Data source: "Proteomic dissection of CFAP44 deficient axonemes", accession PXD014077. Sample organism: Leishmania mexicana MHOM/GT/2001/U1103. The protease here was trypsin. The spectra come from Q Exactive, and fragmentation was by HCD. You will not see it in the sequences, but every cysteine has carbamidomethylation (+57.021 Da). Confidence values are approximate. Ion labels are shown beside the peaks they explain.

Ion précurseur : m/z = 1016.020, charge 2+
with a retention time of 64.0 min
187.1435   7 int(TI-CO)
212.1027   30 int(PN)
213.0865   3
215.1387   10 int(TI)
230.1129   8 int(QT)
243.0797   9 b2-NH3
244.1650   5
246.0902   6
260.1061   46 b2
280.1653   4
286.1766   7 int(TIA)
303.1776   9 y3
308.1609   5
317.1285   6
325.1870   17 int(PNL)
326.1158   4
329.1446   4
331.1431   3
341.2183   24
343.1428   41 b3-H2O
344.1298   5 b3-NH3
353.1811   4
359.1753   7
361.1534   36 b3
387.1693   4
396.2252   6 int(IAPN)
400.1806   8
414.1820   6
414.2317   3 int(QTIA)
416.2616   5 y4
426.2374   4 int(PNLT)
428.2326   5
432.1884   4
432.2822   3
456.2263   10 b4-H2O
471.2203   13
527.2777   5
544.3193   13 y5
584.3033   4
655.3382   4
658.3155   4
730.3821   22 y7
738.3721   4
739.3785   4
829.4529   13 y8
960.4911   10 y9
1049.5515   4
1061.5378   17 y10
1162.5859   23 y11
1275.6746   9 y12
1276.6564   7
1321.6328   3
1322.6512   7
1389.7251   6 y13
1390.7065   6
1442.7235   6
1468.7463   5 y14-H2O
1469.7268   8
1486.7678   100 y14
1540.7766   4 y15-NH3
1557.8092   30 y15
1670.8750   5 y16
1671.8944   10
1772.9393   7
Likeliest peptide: MQTIAPNLTTMVGEQIGAR
Confidence: confident
Modified residues: none; Elemental formula: C85H147N25O28S2; Intensity explained: 72%; Cleavages seen: 14 of 18; From protein: Nucleolar RNA binding protein (LMXM_15_1380, E9AQD3); Position in protein: 261-279; Organism: Leishmania mexicana; Observed mass: 2030.025 Da